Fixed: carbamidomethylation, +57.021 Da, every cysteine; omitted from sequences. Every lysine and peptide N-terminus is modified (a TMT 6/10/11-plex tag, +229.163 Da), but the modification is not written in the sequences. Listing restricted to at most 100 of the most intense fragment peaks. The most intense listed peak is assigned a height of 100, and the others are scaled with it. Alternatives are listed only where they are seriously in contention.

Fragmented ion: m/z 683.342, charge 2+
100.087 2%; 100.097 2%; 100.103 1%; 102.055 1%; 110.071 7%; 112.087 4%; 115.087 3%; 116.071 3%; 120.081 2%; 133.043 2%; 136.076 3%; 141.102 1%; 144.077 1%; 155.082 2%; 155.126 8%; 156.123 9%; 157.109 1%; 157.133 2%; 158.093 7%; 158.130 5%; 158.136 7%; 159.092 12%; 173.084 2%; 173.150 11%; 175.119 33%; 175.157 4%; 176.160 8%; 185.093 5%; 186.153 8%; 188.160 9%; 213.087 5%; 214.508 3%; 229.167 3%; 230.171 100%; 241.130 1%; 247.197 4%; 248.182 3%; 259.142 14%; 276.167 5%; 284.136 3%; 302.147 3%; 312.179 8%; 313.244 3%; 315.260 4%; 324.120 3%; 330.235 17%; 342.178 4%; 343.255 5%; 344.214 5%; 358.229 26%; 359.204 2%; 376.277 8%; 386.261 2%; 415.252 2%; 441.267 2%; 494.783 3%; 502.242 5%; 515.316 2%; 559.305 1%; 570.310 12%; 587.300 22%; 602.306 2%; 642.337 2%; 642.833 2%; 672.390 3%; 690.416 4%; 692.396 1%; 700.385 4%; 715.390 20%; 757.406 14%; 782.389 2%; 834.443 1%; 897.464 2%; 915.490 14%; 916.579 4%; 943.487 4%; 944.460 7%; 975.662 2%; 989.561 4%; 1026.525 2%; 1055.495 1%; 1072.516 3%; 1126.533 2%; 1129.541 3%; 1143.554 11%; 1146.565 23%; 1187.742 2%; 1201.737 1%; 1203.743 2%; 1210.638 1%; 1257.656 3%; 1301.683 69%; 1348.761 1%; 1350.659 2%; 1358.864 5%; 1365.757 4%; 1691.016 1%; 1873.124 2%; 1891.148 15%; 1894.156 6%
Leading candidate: QGGDLGWM(ox)TR
Estimated confidence: almost certain
Molecular formula: C55[13C]4H93N16[15N]O18S; Monoisotopic mass: 1364.6710 Da; Intensity explained: 46%; Bonds covered: 8 of 9; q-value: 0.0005; Protein: Peptidyl-prolyl cis-trans isomerase NIMA-interacting 4 (PIN4, Q9Y237); Organism: Homo sapiens; Neutral mass: 1364.669 Da; Residues whose order the peaks leave open: G3-D4
Peak labels:
230.171	tag ion
175.119	y1
358.229	b1
587.300	b4
715.390	y6-CH4SO
330.235	a1
915.490	a7
757.406	b6
259.142	y2-NH3
159.092	imm. W
944.460	y9-CH4SO
158.093	y1-NH3
276.167	y2
700.385	b5
112.087	imm. R-NH3
943.487	b7
1072.516	b8-H2O
672.390	a5
602.306	y5-CH4SO
1026.525	b8-CH4SO
359.204	y3-CH4SO
415.252	b2
157.109	y1-H2O
559.305	a4

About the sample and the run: Taxonomy: Homo sapiens. Experimental condition: strain: iPSC line with NKX2-1 GFP and SFTPC tdTomato reporters; material: iPSC-derived alveolar epithelial type 2 cells; genotype: doxycycline-inducible KRAS G12D in AAVS1; extract: whole proteome; tmt mix: doxycycline vs vehicle. The proteins had been digested by trypsin. MS/MS acquired on Q Exactive HF-X. Processing: isotope clusters collapsed and converted to charge 1; other peaks left as measured.